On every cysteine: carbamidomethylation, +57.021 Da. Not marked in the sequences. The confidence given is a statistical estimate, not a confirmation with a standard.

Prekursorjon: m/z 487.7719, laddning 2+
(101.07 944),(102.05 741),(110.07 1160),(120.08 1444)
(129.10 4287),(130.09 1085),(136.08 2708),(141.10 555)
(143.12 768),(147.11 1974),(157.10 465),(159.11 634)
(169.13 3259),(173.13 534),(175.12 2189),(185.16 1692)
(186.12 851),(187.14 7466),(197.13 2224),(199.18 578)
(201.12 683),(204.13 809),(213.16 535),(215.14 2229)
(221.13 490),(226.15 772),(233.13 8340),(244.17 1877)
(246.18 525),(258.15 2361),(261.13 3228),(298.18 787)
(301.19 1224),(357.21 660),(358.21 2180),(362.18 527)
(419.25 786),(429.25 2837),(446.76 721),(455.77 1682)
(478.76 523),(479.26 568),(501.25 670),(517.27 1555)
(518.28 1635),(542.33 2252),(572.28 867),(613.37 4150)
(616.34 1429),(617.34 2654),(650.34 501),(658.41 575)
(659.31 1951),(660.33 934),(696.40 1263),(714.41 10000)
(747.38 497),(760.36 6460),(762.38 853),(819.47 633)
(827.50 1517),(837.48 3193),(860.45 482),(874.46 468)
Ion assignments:
| m/z | ion |
|---|---|
| 147.11 | y1 +K |
| 244.17 | y2 +P |
| 301.19 | y3 +G |
| 358.21 | y4 +G |
| 429.25 | y5 +A |
| 542.33 | y6 +L |
| 613.37 | y7 +A |
| 714.41 | y8 +T |
| 827.50 | y9 +L |
| 261.13 | b2 +M[Oxidation]L |
| 362.18 | b3 +T |
| 129.10 | y1-H2O |
| 130.09 | y1-NH3 |
| 226.15 | y2-H2O |
| 696.40 | y8-H2O |
| 197.13 | b2-CH4SO |
| 298.18 | b3-CH4SO |
| 233.13 | a2 |
| 455.77 | prec-CH4SO++ |
| 187.14 | internal-LT-CO |
| 215.14 | internal-LT |
| 357.21 | internal-TALA |
Leading candidate: M[Oxidation]LTALAGGPK
Assignment confidence: near certain
Formula: C42H75N11O13S | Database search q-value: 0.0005

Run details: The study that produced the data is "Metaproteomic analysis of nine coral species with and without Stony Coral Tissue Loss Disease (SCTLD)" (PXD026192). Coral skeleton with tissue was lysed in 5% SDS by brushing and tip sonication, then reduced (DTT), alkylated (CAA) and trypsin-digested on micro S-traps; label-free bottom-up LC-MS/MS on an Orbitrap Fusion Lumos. Sample conditions: organism: Meandrina meandrites; material: coral nubbin (tissue with skeleton). Proteins were digested with trypsin. Spectra from Orbitrap Fusion Lumos.